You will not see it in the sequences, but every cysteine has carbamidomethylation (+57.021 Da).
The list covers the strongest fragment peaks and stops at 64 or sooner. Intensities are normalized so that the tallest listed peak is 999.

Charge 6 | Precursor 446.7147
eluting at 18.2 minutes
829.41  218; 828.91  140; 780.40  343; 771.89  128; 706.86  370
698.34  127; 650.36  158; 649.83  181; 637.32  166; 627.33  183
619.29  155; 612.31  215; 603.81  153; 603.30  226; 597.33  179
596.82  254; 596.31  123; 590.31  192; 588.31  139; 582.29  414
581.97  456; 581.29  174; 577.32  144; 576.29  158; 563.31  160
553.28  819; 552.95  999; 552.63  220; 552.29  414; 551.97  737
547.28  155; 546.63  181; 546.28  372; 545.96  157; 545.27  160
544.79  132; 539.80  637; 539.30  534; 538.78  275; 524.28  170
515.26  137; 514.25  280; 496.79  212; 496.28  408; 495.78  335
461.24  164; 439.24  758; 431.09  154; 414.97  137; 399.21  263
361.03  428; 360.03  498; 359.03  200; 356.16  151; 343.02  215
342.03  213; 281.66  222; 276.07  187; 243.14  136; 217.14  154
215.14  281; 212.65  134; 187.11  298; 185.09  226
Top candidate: SASAGSCDVPSPFNHRPGSHLDSHR - 90%
Chemical formula: C110H167N39O38S | Monoisotopic mass: 2674.2055 Da | Bonds covered: 8 of 24 | Protein match: Drebrin (DBN1, Q16643) | Cleavage: one end was not made by the enzyme | Order not fixed by the main ion series: S1-S11, R16-H20, S23-R25
Ions assigned: 356.16 is b5-H2O; 399.21 is y3; 514.25 is y4; 552.95 is y14 3+; 581.29 is y10 2+; 627.33 is y5; 649.83 is y11 2+; 698.34 is y12-NH3 2+; 706.86 is y12 2+; 771.89 is y13-NH3 2+; 780.40 is y13 2+; 828.91 is y14 2+; 829.41 is y14 2+ 13C

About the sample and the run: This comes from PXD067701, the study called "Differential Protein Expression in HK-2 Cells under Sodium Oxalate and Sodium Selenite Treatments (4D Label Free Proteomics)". The sample was taken from Homo sapiens. Sample details: strain: HK-2; material: cells. Protein digestion was performed with trypsin. Tandem mass spectra were obtained on Q Exactive by means of HCD fragmentation.